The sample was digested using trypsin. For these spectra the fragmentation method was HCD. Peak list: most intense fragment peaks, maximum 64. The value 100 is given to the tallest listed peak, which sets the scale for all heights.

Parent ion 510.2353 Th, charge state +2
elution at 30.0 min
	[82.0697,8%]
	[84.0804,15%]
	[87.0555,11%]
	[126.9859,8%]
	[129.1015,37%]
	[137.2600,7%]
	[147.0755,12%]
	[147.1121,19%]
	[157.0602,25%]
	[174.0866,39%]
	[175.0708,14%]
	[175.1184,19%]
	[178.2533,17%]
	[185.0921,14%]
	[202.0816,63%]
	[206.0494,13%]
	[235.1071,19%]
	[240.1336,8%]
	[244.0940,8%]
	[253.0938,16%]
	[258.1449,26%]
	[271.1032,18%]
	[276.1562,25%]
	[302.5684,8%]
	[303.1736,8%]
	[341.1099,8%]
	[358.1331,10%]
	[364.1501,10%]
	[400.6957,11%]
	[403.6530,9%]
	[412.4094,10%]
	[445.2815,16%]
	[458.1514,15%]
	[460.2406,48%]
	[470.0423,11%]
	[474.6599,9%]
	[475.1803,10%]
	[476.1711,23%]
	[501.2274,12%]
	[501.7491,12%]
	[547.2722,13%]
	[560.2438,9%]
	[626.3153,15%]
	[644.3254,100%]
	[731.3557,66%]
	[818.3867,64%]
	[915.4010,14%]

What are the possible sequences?
NSSSPSPSEK
Assignment confidence: very high

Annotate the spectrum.
mz,ion
84.0804,Imm-K-NH3
87.0555,a1
129.1015,y1-H2O
147.0755,internal SS-CO
147.1121,y1
157.0602,internal SS-H2O
174.0866,a2
175.0708,internal SS
185.0921,internal SP
202.0816,b2
258.1449,y2-H2O
271.1032,b3-H2O
276.1562,y2
358.1331,b4-H2O
400.6957,y8-H2O++
460.2406,y4
501.2274,prec-H2O++
547.2722,y5
626.3153,y6-H2O
644.3254,y6
731.3557,y7
818.3867,y8

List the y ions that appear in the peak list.
y1, y2, y4, y5, y6, y7 and y8.